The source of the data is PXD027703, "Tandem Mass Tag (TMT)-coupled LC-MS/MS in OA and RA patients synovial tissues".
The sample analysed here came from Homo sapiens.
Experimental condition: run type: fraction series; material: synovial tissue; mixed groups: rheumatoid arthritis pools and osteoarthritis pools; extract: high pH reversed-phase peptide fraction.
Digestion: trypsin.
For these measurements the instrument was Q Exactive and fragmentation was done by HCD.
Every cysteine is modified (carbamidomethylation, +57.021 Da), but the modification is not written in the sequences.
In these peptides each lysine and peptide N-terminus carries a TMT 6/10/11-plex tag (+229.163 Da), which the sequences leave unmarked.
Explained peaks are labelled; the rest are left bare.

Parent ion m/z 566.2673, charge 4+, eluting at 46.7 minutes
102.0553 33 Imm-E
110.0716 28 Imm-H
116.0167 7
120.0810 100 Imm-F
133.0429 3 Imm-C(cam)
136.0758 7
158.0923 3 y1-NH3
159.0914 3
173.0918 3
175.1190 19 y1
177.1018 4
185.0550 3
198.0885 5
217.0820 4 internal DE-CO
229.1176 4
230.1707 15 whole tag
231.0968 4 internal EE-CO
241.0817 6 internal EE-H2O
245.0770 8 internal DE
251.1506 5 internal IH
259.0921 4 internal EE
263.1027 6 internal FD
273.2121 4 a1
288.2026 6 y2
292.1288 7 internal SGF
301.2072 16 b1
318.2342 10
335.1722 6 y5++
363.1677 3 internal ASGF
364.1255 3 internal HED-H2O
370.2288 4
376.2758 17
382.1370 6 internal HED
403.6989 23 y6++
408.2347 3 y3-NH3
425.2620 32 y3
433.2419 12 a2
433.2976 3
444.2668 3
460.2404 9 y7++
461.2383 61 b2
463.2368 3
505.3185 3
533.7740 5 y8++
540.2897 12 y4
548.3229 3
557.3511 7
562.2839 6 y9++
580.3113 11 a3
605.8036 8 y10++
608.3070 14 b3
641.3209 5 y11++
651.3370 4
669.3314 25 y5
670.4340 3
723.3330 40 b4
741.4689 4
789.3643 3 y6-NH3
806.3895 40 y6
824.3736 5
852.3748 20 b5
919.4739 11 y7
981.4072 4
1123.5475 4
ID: ACFDEEASGFIHEDHLR (prob. 99%)
Modified residues: only the fixed ones | Theoretical neutral mass: 2261.0374 Da | Share of listed intensity explained: 85% | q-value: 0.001 | Taxon: Homo sapiens | Termini: one end was not made by the enzyme | Residues the ladder does not order: none